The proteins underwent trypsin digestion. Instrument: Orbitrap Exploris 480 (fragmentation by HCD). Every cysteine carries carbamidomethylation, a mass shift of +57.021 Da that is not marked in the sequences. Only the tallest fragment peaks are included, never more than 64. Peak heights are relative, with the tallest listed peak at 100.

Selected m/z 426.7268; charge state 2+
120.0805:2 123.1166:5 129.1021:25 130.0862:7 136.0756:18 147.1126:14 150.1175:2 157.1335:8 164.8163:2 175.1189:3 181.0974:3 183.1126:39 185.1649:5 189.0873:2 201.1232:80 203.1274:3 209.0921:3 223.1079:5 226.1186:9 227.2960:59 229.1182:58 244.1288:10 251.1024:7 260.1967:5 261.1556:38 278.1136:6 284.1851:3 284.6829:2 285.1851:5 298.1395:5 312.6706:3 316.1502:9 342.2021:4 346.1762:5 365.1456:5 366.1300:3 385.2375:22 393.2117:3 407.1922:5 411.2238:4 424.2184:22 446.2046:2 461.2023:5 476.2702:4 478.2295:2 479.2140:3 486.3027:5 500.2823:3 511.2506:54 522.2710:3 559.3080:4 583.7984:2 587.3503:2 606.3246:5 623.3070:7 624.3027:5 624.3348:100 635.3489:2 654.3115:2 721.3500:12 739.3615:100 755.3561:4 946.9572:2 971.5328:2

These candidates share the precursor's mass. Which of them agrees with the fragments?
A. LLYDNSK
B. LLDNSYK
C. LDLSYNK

The peptide is LDLSYNK (C).

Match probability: 85%
Other contenders: IDLSYNK, 15%
Annotated peaks (best match):
m/z 129.1021: y1-H2O
m/z 130.0862: y1-NH3
m/z 136.0756: immonium Y
m/z 147.1126: y1
m/z 201.1232: a2
m/z 223.1079: internal-SY-CO
m/z 229.1182: b2
m/z 244.1288: y2-NH3
m/z 251.1024: internal-SY
m/z 261.1556: y2
m/z 278.1136: internal-YN
m/z 298.1395: internal-DLS-H2O
m/z 312.6706: y5 2+
m/z 316.1502: internal-DLS
m/z 342.2021: b3
m/z 365.1456: internal-SYN
m/z 407.1922: y3-NH3
m/z 411.2238: b4-H2O
m/z 424.2184: y3
m/z 478.2295: internal-LSYN
m/z 479.2140: internal-DLSY
m/z 511.2506: y4
m/z 606.3246: y5-H2O
m/z 624.3348: y5
m/z 721.3500: y6-H2O
m/z 739.3615: y6